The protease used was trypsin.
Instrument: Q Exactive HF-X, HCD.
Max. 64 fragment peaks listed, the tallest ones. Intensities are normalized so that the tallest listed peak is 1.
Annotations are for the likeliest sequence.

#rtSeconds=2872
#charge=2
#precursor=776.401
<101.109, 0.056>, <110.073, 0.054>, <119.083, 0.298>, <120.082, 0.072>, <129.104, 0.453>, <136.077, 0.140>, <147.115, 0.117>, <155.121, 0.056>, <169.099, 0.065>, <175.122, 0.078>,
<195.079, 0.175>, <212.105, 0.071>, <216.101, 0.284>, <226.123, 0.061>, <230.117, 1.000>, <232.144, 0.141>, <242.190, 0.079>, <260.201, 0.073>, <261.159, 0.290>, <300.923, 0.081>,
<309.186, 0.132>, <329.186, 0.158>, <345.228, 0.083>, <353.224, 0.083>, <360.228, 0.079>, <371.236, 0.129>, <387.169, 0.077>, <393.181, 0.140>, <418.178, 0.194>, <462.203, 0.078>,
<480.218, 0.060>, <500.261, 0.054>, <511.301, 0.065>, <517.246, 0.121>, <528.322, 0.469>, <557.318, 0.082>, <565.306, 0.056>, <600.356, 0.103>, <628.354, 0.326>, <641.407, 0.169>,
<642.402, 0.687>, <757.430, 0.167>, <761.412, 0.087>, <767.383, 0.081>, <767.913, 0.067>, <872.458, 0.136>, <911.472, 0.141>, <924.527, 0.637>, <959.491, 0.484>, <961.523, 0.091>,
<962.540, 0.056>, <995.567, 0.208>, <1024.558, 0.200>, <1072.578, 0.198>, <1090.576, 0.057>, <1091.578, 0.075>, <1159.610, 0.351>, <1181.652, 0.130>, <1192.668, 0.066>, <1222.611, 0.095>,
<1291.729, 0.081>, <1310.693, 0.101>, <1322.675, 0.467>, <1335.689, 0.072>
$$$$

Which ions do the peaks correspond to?
230.117: b2, 642.402: y6, 959.491: y9, 528.322: y5-NH3, 1322.675: y12, 1159.610: y11, 1072.578: y10, 757.430: y7, 232.144: y2, 136.077: immonium Y, 393.181: b3, 872.458: y8, 371.236: int(SLLG), 345.228: y3, 175.122: y1, 462.203: b4-H2O, 212.105: b2-H2O, 480.218: b4

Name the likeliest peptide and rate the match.
TQYSLSDDPSLLGR 99%

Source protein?
Formate--tetrahydrofolate ligase (fhs, A0AAW8RBG7, Carnobacterium divergens), residues 491 to 504 (shared; other genes: 1).

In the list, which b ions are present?
b2, b3 and b4.